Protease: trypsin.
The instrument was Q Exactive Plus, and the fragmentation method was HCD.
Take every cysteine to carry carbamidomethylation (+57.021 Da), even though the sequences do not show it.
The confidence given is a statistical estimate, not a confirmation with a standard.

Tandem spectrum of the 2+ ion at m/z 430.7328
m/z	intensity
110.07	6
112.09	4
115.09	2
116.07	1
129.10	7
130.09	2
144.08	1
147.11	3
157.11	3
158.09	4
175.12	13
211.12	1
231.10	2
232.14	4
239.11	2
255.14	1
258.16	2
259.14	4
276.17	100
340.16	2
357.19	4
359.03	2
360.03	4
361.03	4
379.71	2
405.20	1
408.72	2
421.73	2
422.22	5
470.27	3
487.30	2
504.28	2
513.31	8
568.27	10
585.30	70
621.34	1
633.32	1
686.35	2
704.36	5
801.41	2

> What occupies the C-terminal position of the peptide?
It is arginine (R).

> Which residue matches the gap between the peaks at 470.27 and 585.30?
Observed difference: 115.03. Matching residue: aspartate (D). Residue mass: 115.03.

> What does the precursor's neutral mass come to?
Applying (m/z − 1.00728) × 2 yields 859.451 Da.

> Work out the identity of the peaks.
Imm-R-NH3 (112.09), y1-H2O (157.11), y1-NH3 (158.09), y1 (175.12), b2-NH3 (211.12), y2-H2O (258.16), y2-NH3 (259.14), y2 (276.17), b3-NH3 (340.16), b3 (357.19), parent-H2O 2+ (421.73), parent-NH3 2+ (422.22), b4 (470.27), y4 (504.28), b5-NH3 (568.27), b5 (585.30), y5 (633.32), b6 (686.35), y6 (704.36)

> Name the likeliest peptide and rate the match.
RAEIDTR
Probability correct: 99%
Could also be: none in contention